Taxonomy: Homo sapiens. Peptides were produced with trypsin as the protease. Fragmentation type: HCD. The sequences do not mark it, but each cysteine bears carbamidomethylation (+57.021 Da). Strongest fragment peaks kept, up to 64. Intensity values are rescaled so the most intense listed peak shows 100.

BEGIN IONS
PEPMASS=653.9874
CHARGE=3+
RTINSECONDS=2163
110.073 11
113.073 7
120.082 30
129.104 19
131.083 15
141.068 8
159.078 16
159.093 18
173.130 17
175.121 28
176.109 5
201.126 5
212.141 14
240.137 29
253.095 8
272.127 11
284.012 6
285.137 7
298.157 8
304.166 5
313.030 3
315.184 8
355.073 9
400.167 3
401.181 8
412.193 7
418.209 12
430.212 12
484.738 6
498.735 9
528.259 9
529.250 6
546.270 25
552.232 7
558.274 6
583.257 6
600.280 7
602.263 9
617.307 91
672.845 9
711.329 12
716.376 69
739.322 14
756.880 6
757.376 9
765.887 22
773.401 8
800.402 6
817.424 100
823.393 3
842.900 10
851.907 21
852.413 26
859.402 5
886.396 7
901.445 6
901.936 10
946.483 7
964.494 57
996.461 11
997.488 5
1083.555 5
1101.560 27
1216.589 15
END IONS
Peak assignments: 175.121 y1 +R | 304.166 y2 +E | 418.209 y3 +N | 546.270 y4 +Q | 617.307 y5 +A | 716.376 y6 +V | 817.424 y7 +T | 964.494 y8 +F | 1101.560 y9 +H | 1216.589 y10 +N(+0.98) | 672.845 y11^2+ +K | 765.887 y12^2+ +W | 823.393 y13^2+ +D | 851.907 y14^2+ +G | 901.445 y15^2+ +V | 159.078 b2 +GT | 859.402 b8 | 996.461 b9 +H | 498.735 b9^2+ | 401.181 y3-NH3 | 528.259 y4-H2O | 600.280 y5-NH3 | 800.402 y7-NH3 | 946.483 y8-H2O | 1083.555 y9-H2O | 756.880 y12-H2O^2+ | 757.376 y12-NH3^2+ | 842.900 y14-H2O^2+ | 141.068 b2-H2O | 240.137 b3-H2O | 412.193 b5-H2O | 131.083 a2 | 173.130 int(TV-CO) | 201.126 int(TV) | 253.095 int(N(+0.98)H) | 272.127 int(VGD) | 285.137 int(HF) | 315.184 int(WK) | 400.167 int(N(+0.98)HF) | 430.212 int(DWK) | 110.073 imm(H) | 120.082 imm(F) | 159.093 imm(W) | 852.413 y14^2+ isotope
Likeliest peptide: GTVGDWKN(+0.98)HFTVAQNER, very strong, 99%
Monoisotopic mass: 1958.9235 Da
Precursor mass error: +8.6 ppm
Bonds covered: 15 of 16
Source protein: Sulfotransferase 1C2 (SULT1C2, O00338)
Organism: Homo sapiens
Precursor neutral mass: 1958.940 Da
Order not shown by the fragments: G1-T2